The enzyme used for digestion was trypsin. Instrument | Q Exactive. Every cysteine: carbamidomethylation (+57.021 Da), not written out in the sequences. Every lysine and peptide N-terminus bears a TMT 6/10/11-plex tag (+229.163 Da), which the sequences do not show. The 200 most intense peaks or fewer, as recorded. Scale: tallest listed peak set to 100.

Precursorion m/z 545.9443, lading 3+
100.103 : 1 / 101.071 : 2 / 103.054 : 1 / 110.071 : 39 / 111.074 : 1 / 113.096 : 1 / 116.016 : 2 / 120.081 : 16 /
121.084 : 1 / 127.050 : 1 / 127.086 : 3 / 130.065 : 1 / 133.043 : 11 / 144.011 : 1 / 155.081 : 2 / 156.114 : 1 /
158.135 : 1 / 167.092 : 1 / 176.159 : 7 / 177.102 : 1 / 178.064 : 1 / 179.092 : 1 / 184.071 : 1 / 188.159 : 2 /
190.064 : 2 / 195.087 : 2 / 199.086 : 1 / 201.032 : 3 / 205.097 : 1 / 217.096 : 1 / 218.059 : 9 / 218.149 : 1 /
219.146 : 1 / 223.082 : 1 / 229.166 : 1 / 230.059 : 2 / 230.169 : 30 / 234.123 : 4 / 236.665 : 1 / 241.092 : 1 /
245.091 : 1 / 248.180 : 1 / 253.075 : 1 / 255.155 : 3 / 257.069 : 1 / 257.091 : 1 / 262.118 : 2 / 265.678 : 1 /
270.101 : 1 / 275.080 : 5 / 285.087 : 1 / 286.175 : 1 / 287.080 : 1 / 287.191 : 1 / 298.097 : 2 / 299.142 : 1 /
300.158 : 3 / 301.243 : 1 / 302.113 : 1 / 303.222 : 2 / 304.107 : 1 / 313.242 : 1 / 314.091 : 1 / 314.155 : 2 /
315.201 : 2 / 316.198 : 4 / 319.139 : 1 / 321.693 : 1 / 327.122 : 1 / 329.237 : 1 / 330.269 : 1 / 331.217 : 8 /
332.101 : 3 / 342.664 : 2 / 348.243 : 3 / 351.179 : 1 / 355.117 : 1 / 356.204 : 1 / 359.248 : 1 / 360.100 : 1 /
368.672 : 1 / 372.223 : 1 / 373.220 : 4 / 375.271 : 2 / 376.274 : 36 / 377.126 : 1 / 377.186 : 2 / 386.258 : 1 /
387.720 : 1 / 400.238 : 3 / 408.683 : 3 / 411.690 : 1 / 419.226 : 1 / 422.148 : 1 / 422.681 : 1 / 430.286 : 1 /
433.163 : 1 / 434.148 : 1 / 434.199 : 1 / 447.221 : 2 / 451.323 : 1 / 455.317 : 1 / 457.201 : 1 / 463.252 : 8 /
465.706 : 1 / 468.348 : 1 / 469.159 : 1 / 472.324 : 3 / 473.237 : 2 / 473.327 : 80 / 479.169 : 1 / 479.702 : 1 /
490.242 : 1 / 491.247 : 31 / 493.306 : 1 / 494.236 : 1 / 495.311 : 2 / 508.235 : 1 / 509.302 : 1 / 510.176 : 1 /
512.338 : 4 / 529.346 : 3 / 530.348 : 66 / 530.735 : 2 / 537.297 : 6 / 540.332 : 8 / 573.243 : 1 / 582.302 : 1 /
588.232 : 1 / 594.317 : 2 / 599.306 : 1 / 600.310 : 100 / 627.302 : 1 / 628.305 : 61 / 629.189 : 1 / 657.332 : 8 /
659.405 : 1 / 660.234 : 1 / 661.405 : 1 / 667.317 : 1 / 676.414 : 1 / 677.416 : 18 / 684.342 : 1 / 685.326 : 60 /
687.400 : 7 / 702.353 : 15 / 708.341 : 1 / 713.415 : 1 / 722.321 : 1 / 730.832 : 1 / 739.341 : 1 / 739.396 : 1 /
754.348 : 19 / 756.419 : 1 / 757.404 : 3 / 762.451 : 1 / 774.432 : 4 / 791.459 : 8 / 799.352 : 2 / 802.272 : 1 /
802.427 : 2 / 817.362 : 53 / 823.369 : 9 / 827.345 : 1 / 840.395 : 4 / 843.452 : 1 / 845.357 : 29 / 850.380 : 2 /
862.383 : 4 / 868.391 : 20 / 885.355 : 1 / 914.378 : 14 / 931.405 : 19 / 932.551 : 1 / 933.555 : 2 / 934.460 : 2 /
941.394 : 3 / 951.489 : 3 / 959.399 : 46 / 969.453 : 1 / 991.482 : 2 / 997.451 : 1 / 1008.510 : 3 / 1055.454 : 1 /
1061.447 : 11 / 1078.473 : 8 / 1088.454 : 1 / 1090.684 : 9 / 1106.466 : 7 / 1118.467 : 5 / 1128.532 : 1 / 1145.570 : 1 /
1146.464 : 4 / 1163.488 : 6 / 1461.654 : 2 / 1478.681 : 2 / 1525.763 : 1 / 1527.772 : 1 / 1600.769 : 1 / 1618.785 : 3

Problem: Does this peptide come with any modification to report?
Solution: No, none to report.

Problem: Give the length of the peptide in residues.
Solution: Residues: 10.

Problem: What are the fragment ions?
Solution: 376.274 (y1 +K), 473.327 (y2 +P), 530.348 (y3 +G), 265.678 (y3++), 677.416 (y4 +F), 791.459 (y5 +N), 951.489 (y6 +C), 1008.510 (y7 +G), 1145.570 (y8 +H), 331.217 (b1 +T), 491.247 (b2 +C), 628.305 (b3 +H), 685.326 (b4 +G), 845.357 (b5 +C), 959.399 (b6 +N), 1106.466 (b7 +F), 1163.488 (b8 +G), 359.248 (y1-NH3), 455.317 (y2-H2O), 512.338 (y3-H2O), 659.405 (y4-H2O), 774.432 (y5-NH3), 387.720 (y5-NH3++), 934.460 (y6-NH3), 991.482 (y7-NH3), 1128.532 (y8-NH3), 473.237 (b2-H2O), 667.317 (b4-H2O), 827.345 (b5-H2O), 941.394 (b6-H2O), 1088.454 (b7-H2O), 1146.464 (b8-NH3), 573.243 (b8-H2O++), 303.222 (a1), 463.252 (a2), 600.310 (a3), 657.332 (a4), 817.362 (a5), 931.405 (a6), 1078.473 (a7), 127.086 (internal GP-CO), 155.081 (internal GP), 167.092 (internal HG-CO), 177.102 (internal FG-CO), 190.064 (internal GC-CO), 195.087 (internal HG), 205.097 (internal FG), 218.059 (internal GC), 234.123 (internal NF-CO), 262.118 (internal NF), 270.101 (internal CH-CO), 275.080 (internal CN), 298.097 (internal CH), 319.139 (internal NFG), 332.101 (internal GCN), 355.117 (internal CHG), 422.148 (internal CNF), 469.159 (internal HGCN), 479.169 (internal GCNF), 110.071 (Imm-H), 120.081 (Imm-F), 133.043 (Imm-C(cam)), 230.169 (whole tag), 111.074 (Imm-H 13C), 121.084 (Imm-F 13C)

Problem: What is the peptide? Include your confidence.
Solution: TCHGCNFGPK
Estimated confidence: high

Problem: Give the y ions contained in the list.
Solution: y1, y2, y3, y4, y5, y6, y7 and y8.